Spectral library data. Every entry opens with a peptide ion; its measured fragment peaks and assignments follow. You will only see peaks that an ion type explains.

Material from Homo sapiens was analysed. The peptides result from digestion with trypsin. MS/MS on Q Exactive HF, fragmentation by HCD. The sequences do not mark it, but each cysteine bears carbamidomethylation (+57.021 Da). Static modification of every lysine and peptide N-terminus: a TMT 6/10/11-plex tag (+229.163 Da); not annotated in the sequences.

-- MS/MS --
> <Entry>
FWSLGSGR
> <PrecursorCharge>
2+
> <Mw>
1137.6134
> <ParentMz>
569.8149
112.087 (12) imm R-NH3
120.081 (14) imm F
145.061 (4) GS internal
158.093 (31) y1-NH3
159.092 (28) imm W
175.119 (29) y1
215.114 (12) y2-NH3
230.170 (100) whole tag
232.141 (5) y2
274.118 (7) WS internal
302.146 (7) y3-NH3
319.173 (4) y3
349.244 (22) a1
359.167 (11) y4-NH3
376.194 (9) y4
377.239 (31) b1
472.253 (4) y5-NH3
489.279 (7) y5
535.324 (7) a2
563.318 (18) b2
576.310 (12) y6
622.355 (7) a3
632.340 (12) b3-H2O
650.350 (38) b3
735.437 (6) a4
762.390 (22) y7
763.433 (6) b4
820.455 (13) b5
Confidence in the match: very high, 99%